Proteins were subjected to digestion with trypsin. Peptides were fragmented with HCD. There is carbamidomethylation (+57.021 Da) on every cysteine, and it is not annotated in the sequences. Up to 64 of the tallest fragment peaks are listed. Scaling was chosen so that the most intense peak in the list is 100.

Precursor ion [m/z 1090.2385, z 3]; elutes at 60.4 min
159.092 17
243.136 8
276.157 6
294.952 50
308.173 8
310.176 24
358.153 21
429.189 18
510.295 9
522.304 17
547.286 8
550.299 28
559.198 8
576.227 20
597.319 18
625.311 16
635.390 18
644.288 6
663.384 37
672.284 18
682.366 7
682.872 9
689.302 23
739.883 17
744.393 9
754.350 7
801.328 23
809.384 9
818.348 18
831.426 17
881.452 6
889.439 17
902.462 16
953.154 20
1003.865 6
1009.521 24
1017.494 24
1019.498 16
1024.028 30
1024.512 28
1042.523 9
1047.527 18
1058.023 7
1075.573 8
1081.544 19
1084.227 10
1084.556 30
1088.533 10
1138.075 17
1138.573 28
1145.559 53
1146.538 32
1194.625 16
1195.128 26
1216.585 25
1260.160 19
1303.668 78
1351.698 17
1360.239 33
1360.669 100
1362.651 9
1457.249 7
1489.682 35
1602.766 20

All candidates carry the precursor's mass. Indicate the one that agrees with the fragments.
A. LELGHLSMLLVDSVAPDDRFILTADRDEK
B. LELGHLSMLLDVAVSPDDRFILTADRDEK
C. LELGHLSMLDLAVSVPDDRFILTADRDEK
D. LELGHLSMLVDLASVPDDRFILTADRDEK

Best fit: B
The b and y ion matches total 14 for A, 16 for B, 14 for C and 14 for D.

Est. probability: 99%
Labelled peaks: y23++ (1303.668), b6 (663.384), prec-NH3+++ (1084.556), y18++ (1024.028), y20++ iso1 (1138.573), b5 (550.299), y21++ iso1 (1195.128), y27+++ (1009.521), y22++ (1260.160), y19++ (1081.544), a6 (635.390), y20++ (1138.075), a5 (522.304), y15++ (889.439), y12++ (739.883), y24-NH3++ (1351.698), y21++ (1194.625), prec-H2O+++ (1084.227), y11++ iso1 (682.872), internal LGH (308.173), b2 (243.136), y4 (547.286), y11++ (682.366), y26++ (1457.249), y2 (276.157), b8 (881.452)